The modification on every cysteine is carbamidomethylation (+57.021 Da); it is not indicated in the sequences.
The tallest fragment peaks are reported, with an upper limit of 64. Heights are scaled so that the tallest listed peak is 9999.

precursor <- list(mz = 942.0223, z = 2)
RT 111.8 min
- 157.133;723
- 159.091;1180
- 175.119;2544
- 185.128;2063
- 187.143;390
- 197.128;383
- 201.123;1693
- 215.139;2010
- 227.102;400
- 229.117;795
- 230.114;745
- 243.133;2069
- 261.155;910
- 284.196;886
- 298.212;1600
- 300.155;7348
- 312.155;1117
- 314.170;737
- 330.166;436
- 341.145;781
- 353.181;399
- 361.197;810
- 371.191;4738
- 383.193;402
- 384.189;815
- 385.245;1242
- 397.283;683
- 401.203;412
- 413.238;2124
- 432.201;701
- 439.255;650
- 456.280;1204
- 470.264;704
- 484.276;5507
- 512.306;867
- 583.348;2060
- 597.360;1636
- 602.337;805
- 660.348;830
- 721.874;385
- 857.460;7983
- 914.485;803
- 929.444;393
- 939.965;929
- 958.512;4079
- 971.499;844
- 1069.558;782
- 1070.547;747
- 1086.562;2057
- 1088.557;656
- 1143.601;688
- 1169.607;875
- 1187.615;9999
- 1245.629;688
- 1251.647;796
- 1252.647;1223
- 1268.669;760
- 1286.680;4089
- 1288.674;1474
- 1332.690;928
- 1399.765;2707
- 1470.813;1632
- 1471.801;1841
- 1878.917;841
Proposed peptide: IADIALVTQTPGTGAIWR, 0.99
Mods: none; Theoretical neutral mass: 1882.0312 Da; Matched intensity: 71%; Bond coverage: 12 of 17; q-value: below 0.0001; From protein: diguanylate cyclase (SPO2753, Q5LPU6); Protein's organism: Ruegeria pomeroyi; Measured neutral mass: 1882.030 Da
Peaks accounted for:
- y1, 175.119
- y2, 361.197
- y5, 602.337
- y8, 857.460
- y9, 958.512
- y10, 1086.562
- y11, 1187.615
- y12, 1286.680
- y13, 1399.765
- y14, 1470.813
- b2, 185.128
- b3, 300.155
- b4, 413.238
- b5, 484.276
- b6, 597.360
- y11-H2O, 1169.607
- y12-H2O, 1268.669
- a2, 157.133
- a4, 385.245
- a5, 456.280
- int. VT, 201.123
- int. DI, 229.117
- int. TQ, 230.114
- int. ALV, 284.196
- int. IAL, 298.212
- int. ADIA, 371.191
- int. QTPG, 384.189
- int. IALV, 397.283
- imm W, 159.091

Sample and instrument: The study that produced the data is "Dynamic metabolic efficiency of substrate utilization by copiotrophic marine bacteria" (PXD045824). Species in the dataset: Alteromonas macleodii and Ruegeria pomeroyi DSS-3. Sample details: strain: DSS-3; material: cells; medium: acetate. The sample was digested using trypsin. Mass spectrometer: Orbitrap Fusion.